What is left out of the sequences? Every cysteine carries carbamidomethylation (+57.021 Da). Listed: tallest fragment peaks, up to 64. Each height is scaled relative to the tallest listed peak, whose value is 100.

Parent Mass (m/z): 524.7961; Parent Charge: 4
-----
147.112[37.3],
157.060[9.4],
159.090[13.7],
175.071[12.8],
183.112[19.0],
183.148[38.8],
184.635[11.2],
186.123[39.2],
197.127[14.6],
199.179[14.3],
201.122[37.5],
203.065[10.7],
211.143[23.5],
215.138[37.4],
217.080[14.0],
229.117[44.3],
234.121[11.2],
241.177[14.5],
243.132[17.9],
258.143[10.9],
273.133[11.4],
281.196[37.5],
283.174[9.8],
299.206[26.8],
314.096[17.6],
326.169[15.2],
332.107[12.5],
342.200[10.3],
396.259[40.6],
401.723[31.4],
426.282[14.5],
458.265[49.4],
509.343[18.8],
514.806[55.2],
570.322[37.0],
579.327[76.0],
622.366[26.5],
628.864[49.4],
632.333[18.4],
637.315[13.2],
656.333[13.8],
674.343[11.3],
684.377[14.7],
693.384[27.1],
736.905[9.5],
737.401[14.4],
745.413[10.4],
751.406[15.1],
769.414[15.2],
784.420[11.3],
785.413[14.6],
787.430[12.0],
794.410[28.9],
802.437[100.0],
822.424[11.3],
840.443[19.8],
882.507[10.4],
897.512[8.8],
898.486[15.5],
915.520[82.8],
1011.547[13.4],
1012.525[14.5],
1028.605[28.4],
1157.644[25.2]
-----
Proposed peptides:
#1 GKLPIN[Deamidated]SEVEILGIREAQ[Deamidated]K [95%]
Mass error: +1.3 ppm; Precursor neutral mass: 2095.155 Da; Residues the ladder does not order: G1-K2, R15-Q18
Annotated peaks: y1 = 147.11; N[Deamidated]S-CO internal = 175.07; LP-CO internal = 183.15; b2 = 186.12; IN[Deamidated]-CO internal = 201.12; N[Deamidated]S internal = 203.07; LP internal = 211.14; EI-CO internal = 215.14; SE internal = 217.08; IN[Deamidated] internal = 229.12; EI internal = 243.13; y2-H2O = 258.14; b3-H2O = 281.20; b3 = 299.21; N[Deamidated]SE-H2O internal = 314.10; PIN[Deamidated] internal = 326.17; N[Deamidated]SE internal = 332.11; VEI internal = 342.20; b4 = 396.26; y7(2+) = 401.72; y8(2+) = 458.27; b5 = 509.34; y9(2+) = 514.81; y10-H2O(2+) = 570.32; y10(2+) = 579.33; y11(2+) = 628.86; y5 = 632.33; y12-H2O(2+) = 684.38; y12(2+) = 693.38; y13(2+) = 736.91; y13(2+) iso1 = 737.40; y6 = 745.41; y7-H2O = 784.42; y7-NH3 = 785.41; y14(2+) = 794.41; y7 = 802.44; b8-H2O = 822.42; b8 = 840.44; y8-H2O = 897.51; y8-NH3 = 898.49; y8 = 915.52; y18-NH3(2+) = 1011.55; y9 = 1028.61; y10 = 1157.64

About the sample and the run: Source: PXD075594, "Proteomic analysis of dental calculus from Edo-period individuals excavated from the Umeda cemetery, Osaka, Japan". Sample details: organism: Homo sapiens; material: dental calculus (archaeological). Digestion: trypsin. The fragmentation method was HCD, and the measurements were made on Q Exactive Plus.